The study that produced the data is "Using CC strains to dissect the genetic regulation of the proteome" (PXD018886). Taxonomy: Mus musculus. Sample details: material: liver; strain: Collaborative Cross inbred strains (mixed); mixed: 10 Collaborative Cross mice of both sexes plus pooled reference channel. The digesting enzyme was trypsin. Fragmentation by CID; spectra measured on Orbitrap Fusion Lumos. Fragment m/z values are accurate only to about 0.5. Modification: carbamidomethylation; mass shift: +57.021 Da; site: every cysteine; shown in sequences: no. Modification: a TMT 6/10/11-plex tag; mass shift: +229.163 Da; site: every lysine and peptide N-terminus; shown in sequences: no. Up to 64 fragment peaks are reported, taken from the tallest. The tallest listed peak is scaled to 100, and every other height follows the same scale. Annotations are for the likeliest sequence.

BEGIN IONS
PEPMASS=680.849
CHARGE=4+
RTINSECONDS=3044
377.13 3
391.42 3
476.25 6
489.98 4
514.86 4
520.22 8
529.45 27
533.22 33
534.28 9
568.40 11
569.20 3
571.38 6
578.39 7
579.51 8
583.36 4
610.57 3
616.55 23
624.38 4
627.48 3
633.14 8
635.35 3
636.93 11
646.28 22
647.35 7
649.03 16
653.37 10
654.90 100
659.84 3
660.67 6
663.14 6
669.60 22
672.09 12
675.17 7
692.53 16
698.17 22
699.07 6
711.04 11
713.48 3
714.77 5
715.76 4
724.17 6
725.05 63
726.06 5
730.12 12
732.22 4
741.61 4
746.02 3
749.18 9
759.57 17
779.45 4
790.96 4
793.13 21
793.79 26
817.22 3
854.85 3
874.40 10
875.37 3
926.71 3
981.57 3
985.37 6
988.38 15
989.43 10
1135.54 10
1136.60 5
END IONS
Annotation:
m/z 476.25: y4
m/z 533.22: y5
m/z 646.28: y6
m/z 874.40: y8
m/z 988.38: y9
m/z 1135.54: y10
m/z 568.40: y10++
m/z 636.93: y11++
m/z 579.51: y15+++
m/z 583.36: b3
m/z 698.17: b4
m/z 985.37: b7
m/z 725.05: b11++
m/z 793.79: b12++
m/z 529.45: b12+++
m/z 616.55: b14+++
m/z 981.57: b15++
m/z 654.90: b15+++
m/z 692.53: b16+++
m/z 730.12: b17+++
m/z 749.18: b18+++
m/z 534.28: y5 M+1
m/z 647.35: y6 M+1
m/z 699.07: b4 M+1
m/z 875.37: y8 M+1
m/z 989.43: y9 M+1
m/z 1136.60: y10 M+1
Hits:
1. HSEDTADRPPLHFNDLLGFGPR 99%
Calculated mass: 2719.3670 Da | Species: Mus musculus | Neutral mass: 2719.367 Da